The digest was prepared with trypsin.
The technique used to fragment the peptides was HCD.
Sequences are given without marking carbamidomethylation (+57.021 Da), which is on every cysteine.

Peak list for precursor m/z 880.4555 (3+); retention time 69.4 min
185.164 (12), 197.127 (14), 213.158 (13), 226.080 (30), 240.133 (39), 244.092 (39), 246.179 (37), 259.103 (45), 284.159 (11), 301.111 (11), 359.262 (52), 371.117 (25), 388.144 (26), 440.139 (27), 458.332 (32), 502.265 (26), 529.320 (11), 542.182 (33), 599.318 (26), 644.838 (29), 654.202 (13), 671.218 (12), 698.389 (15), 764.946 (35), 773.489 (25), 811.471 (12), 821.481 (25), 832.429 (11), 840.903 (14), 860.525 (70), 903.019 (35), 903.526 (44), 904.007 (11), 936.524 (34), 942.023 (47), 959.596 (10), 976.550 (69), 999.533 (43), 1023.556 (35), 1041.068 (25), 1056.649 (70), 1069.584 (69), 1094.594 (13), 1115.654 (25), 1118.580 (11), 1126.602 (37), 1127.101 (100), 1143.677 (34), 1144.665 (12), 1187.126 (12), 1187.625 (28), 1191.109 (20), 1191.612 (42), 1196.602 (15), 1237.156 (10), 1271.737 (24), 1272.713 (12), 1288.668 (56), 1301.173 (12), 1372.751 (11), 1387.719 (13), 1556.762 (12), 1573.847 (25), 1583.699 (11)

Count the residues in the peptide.
Its length is 24 residues.

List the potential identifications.
SGNENGEFYLRQTSPVSAMLVLVK
How sure: 99%

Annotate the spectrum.
int(LV-CO) 185.164
int(PV) 197.127
int(LV) 213.158
int(NE-H2O) 226.080
int(NE) 244.092
y2+ 246.179
b3+ 259.103
int(SPV) 284.159
int(GNE) 301.111
y3+ 359.262
b4-NH3+ 371.117
b4+ 388.144
y4+ 458.332
b6-NH3+ 542.182
int(PVSAML) 599.318
b7-NH3+ 671.218
y14++ 764.946
y7+ 773.489
y15++ 821.481
y22+++ 832.429
y8+ 860.525
y16++ 903.019
y16++ M+1 903.526
y9+ 959.596
y17++ 976.550
y18++ 1041.068
y10+ 1056.649
y19++ 1069.584
y20++ 1126.602
y11+ 1143.677
y21++ 1191.109
y21++ M+1 1191.612
b14+ 1583.699